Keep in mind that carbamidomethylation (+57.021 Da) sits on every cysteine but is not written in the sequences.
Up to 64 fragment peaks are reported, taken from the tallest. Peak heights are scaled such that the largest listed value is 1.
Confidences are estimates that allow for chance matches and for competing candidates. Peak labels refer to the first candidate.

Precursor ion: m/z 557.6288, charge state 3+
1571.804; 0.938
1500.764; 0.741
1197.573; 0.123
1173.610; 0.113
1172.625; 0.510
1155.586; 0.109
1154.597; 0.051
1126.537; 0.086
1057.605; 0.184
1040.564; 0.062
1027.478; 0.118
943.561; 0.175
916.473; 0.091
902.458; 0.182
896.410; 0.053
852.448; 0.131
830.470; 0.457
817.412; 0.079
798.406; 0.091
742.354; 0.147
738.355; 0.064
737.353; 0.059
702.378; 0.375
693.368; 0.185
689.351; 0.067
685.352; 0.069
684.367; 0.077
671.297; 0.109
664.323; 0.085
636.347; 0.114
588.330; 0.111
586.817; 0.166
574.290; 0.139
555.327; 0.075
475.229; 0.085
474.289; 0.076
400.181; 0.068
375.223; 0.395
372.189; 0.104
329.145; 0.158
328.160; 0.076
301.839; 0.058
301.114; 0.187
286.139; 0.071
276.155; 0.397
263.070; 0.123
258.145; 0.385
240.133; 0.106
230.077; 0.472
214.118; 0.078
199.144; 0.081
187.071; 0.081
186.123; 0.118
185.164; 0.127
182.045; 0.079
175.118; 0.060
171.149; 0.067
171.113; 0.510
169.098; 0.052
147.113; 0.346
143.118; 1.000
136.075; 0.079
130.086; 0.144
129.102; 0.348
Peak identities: y1 (147.113), y2 (276.155), y3 (375.223), y4 (474.289), y5 (588.330), y6 (702.378), y7 (830.470), y8 (943.561), y9 (1057.605), y10 (1172.625), y10^2 (586.817), y11^2 (636.347), y12^2 (693.368), y13 (1500.764), y14 (1571.804), b2 (171.113), b3 (286.139), b4 (400.181), b11 (1197.573), y1-18 (129.102), y1-17 (130.086), y6-18 (684.367), y6-17 (685.352), y9-17 (1040.564), y10-17 (1155.586), b13-18^2 (689.351), a2 (143.118), a3 (258.145), a4 (372.189), internal VV-28 (171.149), internal NV-28 (186.123), internal AD (187.071), internal VV (199.144), internal NV (214.118), internal DN (230.077), internal ADN (301.114), internal NNV (328.160), internal DNV (329.145)
Suggested sequence: VADNVDNLKNNVVEK, probability 99%
Precursor mass error: +0.6 ppm
Bonds covered: 14 of 14
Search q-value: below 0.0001
Protein: dolichyl-phosphate-mannose--protein mannosyltransferase (SMACR_06805, A0A8S8ZM15)
Location: 985-999
Order taken from the database: none

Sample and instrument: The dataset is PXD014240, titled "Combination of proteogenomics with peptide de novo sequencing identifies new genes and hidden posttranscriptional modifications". Source species: Sordaria macrospora. Recorded for this sample: strain: R19027 (wild type); genotype: wild type; genome: PRJNA391581; material: mycelium; time: 7 days; medium: BMM liquid medium; method: trypsin digestion, pH 8. Protease: trypsin.